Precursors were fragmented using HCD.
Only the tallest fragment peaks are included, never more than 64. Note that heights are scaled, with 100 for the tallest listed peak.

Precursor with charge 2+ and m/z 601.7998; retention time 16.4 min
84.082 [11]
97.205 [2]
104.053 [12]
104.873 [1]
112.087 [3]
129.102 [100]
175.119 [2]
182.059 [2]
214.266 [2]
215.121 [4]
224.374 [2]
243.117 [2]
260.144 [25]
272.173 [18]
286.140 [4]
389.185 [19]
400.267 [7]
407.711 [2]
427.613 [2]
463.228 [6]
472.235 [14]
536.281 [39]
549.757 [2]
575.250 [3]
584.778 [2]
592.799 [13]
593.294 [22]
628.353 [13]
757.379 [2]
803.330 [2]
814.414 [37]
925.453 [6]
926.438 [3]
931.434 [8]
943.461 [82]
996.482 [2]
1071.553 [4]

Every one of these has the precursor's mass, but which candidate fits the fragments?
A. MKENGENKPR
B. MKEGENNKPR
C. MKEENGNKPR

Option B. Series b and y, matched ions: 13 for A, 15 for B and 13 for C.

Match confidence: firm, 99%
Identified fragments: 943.46 y8, 536.28 y9^2+, 814.41 y7, 260.14 b2, 593.29 prec-NH3^2+, 389.19 b3, 272.17 y2, 472.24 y8^2+, 628.35 y5, 592.80 prec-H2O^2+, 104.05 immonium M, 84.08 immonium K-NH3, 931.43 b8, 400.27 y3, 463.23 y8-H2O^2+, 925.45 y8-H2O, 1071.55 y9, 926.44 y8-NH3, 575.25 b5, 112.09 immonium R-NH3, 803.33 b7, 243.12 b2-NH3, 407.71 y7^2+, 175.12 y1